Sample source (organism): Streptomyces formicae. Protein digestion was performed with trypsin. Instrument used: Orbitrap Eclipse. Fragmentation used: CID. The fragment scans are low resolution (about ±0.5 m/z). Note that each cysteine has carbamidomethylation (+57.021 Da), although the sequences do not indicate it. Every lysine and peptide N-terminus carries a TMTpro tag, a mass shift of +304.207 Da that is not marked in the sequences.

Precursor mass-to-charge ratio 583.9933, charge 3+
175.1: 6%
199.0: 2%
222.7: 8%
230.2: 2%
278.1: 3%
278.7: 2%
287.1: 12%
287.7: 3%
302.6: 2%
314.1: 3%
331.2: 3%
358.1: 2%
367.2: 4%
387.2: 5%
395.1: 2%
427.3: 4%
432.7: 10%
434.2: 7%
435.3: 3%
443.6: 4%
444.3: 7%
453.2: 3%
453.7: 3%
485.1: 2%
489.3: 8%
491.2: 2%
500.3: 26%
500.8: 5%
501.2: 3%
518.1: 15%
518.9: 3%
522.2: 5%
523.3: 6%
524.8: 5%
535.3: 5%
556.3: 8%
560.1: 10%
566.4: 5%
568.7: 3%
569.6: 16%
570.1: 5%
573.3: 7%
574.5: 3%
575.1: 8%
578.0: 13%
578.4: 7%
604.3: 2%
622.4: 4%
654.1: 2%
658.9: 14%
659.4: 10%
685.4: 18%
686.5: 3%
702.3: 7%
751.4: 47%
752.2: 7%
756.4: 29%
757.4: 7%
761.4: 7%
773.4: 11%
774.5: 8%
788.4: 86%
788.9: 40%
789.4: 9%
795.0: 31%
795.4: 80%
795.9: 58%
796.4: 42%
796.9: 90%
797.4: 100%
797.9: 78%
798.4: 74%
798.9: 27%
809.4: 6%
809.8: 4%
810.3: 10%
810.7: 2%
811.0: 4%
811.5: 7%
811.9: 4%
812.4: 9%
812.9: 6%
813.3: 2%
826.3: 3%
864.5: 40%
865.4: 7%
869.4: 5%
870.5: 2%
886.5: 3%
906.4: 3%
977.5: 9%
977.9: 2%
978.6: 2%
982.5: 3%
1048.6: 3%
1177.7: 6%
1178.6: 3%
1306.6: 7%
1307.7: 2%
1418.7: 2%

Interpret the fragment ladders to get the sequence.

The neutral mass of the precursor (m/z 583.9933, 3+) is 1748.958 Da.

Stepping through the y ions from the C-terminus, beginning from water plus a proton (19.018):
y1 175.1: +156.1 = R
y2 331.2: +156.1 = R
y3 444.3: +113.1 = L/I
y4 573.3: +129.0 = E
y5 702.3: +129.0 = E
y6 773.4: +71.1 = A
y7 886.5: +113.1 = L/I
From the last y ion up to MH+: 863.5 = residues not identified by this step

b ions in order from the N-terminus, measured from a proton (1.007):
b1 434.2: +433.2 = E with the terminal +304.21
b2 535.3: +101.1 = T
b3 622.4: +87.1 = S
b4 751.4: +129.0 = E
b5 864.5: +113.1 = L/I
b6 977.5: +113.0 = L/I
b7 1048.6: +71.1 = A
b8 1177.7: +129.1 = E
b9 1306.6: +128.9 = E
Last b -> MH+ - H2O (whole peptide): 425.4 = residues not identified by this step

With a calculated mass of 1748.959 Da, ETSELIAEELRR is the matched peptide. Note that the steps do not separate L from I.

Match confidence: near certain, 99%
Matched peaks: 175.1: y1, 287.1: y4²⁺, 331.2: y2, 387.2: y6²⁺, 427.3: y3-NH3, 432.7: b5²⁺, 434.2: b1, 444.3: y3, 489.3: b6²⁺, 500.3: y8²⁺, 524.8: b7²⁺, 535.3: b2, 573.3: y4, 578.0: parent-H2O³⁺, 604.3: b3-H2O, 622.4: b3, 658.9: y11²⁺, 685.4: y5-NH3, 686.5: y5-NH3 M+1, 702.3: y5, 751.4: b4, 756.4: y6-NH3, 757.4: y6-NH3 M+1, 773.4: y6, 788.4: b11²⁺, 864.5: b5, 865.4: b5 M+1, 886.5: y7, 977.5: b6, 1048.6: b7, 1177.7: b8, 1178.6: b8 M+1, 1306.6: b9, 1307.7: b9 M+1